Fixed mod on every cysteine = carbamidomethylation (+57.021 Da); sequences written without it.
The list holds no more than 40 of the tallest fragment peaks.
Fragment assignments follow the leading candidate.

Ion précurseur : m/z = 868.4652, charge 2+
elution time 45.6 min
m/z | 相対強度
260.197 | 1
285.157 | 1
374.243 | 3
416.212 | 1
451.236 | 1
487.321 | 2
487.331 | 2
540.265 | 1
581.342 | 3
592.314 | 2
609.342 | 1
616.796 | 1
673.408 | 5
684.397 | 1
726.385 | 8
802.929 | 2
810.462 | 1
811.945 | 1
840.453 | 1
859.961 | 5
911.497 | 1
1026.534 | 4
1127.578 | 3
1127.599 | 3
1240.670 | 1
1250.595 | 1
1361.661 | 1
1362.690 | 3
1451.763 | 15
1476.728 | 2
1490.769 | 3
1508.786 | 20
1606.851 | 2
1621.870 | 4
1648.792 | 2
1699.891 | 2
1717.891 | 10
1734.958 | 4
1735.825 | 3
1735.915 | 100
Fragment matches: 260.197 y2+, 374.243 y3+, 487.321 y4+, 673.408 y5+, 810.462 y6+, 911.497 y7+, 1026.534 y8+, 1127.578 y9+, 1240.670 y10+, 1451.763 y12+, 726.385 y12++, 1508.786 y13+, 1621.870 y14+, 285.157 b4+, 609.342 b7+, 1362.690 b13+, 1476.728 b14+, 1490.769 y13-H2O+, 802.929 y14-NH3++, 592.314 b7-NH3+, 616.796 b12-NH3++, 581.342 a7+, 859.961 p-NH3++, 1735.915 p+
Best hit: GGIGPNLTDTHWINIK (confident, 99%)
PTMs: none | Calculated mass: 1734.9053 Da | Backbone bonds with an ion: 12 of 15 | Neutral mass: 1734.916 Da

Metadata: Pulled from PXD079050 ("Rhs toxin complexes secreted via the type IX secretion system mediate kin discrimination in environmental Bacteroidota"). Material from Chryseobacterium nematophagum was analysed. The sample: material: culture supernatant (secreted proteins); genotype: wild type; time: overnight culture; extract: TCA precipitation. Cleavage enzyme: trypsin. What were the spectra measured on? timsTOF HT.